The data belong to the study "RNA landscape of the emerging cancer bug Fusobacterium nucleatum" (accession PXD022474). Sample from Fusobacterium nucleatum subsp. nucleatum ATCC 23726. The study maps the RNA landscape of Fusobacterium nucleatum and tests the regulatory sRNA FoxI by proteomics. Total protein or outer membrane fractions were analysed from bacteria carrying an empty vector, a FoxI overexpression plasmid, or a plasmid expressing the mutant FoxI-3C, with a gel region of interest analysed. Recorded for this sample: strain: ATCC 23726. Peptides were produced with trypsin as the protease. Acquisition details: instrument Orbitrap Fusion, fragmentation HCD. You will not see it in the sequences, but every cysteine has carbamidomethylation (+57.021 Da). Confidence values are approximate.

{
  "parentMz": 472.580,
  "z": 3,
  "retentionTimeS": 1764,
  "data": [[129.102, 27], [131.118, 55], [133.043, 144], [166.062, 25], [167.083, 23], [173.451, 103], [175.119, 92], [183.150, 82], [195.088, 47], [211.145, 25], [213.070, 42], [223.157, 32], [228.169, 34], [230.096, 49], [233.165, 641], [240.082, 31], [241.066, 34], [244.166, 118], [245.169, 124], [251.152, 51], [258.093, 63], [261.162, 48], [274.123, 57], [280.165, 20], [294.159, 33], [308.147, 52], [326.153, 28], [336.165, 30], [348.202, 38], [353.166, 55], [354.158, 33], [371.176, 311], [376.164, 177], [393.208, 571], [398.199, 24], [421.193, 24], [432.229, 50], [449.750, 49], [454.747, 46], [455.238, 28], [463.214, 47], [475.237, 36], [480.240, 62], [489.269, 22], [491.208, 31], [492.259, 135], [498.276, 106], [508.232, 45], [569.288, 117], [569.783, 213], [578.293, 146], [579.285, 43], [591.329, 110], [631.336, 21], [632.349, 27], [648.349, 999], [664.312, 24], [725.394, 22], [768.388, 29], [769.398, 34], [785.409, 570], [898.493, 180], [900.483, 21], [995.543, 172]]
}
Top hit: FICPLHGVVW[Dioxidation]R
Est. probability: 90%
Lower-ranked matches: none
Monoisotopic mass: 1414.7180 Da
Intensity explained: 79%
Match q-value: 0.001
Protein: Metallo-beta-lactamase domain protein (HMPREF0397_1186, D5RDA1)
Species: Fusobacterium nucleatum
Precursor neutral mass: 1414.718 Da
Order not shown by the fragments: F1-I2, V9-W10
Marked peaks:
mz,ion
175.12,y1
492.26,y3
591.33,y4
648.35,y5
785.41,y6
393.21,y6++
898.49,y7
449.75,y7++
995.54,y8
498.28,y8++
578.29,y9++
261.16,b2
421.19,b3
631.34,b5
768.39,b6
376.16,y2-NH3
475.24,y3-NH3
569.78,y9-NH3++
233.17,a2
183.15,internal PL-CO
195.09,internal HG
211.15,internal PL
223.16,internal LH-CO
230.10,internal CP-CO
251.15,internal LH
258.09,internal CP
274.12,internal IC
294.16,internal HGV
348.20,internal PLH
371.18,internal ICP
508.23,internal CPLH
133.04,imm. C(cam)